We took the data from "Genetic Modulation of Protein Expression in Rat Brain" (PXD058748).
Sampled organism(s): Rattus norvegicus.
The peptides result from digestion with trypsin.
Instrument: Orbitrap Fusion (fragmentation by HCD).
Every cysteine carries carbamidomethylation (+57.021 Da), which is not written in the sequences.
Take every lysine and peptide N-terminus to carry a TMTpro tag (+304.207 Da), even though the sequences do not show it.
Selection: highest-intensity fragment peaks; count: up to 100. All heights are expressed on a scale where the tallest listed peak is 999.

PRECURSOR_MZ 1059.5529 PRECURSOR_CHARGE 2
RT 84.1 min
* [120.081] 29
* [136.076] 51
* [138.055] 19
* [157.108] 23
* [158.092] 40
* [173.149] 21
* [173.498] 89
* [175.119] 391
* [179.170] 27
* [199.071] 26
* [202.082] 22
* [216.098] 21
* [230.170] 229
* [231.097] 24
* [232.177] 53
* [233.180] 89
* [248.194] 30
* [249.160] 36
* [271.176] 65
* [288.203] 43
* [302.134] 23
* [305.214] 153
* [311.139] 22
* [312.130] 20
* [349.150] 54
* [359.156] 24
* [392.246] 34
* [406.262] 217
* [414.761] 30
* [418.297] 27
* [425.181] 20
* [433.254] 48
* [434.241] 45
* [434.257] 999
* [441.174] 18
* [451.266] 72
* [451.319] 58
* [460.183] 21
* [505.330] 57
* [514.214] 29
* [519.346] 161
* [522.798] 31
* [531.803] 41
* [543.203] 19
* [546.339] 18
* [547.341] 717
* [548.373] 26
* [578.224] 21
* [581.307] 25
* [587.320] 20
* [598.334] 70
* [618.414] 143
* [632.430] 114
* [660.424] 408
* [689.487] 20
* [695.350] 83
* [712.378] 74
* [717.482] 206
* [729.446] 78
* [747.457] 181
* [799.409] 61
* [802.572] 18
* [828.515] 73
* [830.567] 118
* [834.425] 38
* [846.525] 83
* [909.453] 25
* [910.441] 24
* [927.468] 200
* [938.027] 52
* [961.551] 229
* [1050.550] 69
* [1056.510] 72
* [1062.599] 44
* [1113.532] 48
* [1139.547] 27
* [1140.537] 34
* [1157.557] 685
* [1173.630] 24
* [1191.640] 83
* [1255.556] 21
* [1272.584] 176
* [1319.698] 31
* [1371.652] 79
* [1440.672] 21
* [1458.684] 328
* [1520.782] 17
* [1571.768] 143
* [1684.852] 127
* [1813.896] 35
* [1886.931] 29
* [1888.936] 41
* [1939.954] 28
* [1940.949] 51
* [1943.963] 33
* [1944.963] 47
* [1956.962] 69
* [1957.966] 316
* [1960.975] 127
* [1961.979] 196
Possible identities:
#1 ELISVDTEQSNFYLR | high, 99%
Monoisotopic mass: 2117.0965 Da; Matched intensity: 73%; Bond coverage: 14 of 14; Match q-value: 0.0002; Protein's organism: Rattus norvegicus; Observed mass: 2117.091 Da; Order taken from the database: none
Peak assignments:
- 434.257: b1
- 547.341: b2
- 1157.557: y9
- 660.424: b3
- 175.119: y1
- 1458.684: y12
- 961.551: b6
- 406.262: a1
- 927.468: y7
- 747.457: b4
- 1272.584: y10
- 519.346: a2
- 305.214: cleaved tag
- 1571.768: y13
- 1684.852: y14
- 632.430: a3
- 846.525: b5
- 1191.640: b8
- 695.350: y5-NH3
- 1371.652: y11
- 729.446: b4-H2O
- 712.378: y5
- 828.515: b5-H2O
- 1056.510: y8
- 451.266: y3
- 598.334: y4
- 1050.550: precursor-H2O^2+
- 271.176: y2-NH3
- 799.409: y6
- 349.150: internal SNF
- 136.076: immonium Y
- 433.254: y3-H2O
- 434.241: y3-NH3
- 1062.599: b7
- 288.203: y2
- 158.092: y1-NH3
- 834.425: y14-NH3^2+
- 1813.896: b13-NH3
- 1140.537: y9-NH3
- 1319.698: b9
- 120.081: immonium F
- 1139.547: y9-H2O
- 909.453: y7-H2O
- 581.307: y4-NH3
- 359.156: internal TEQ
- 231.097: internal TE
- 910.441: y7-NH3
- 1173.630: b8-H2O
- 302.134: internal SVD
- 157.108: y1-H2O
- 202.082: internal SN
- 311.139: internal FY
- 1255.556: y10-NH3
- 1440.672: y12-H2O
- 216.098: internal QS
- 425.181: internal NFY
- 1520.782: b11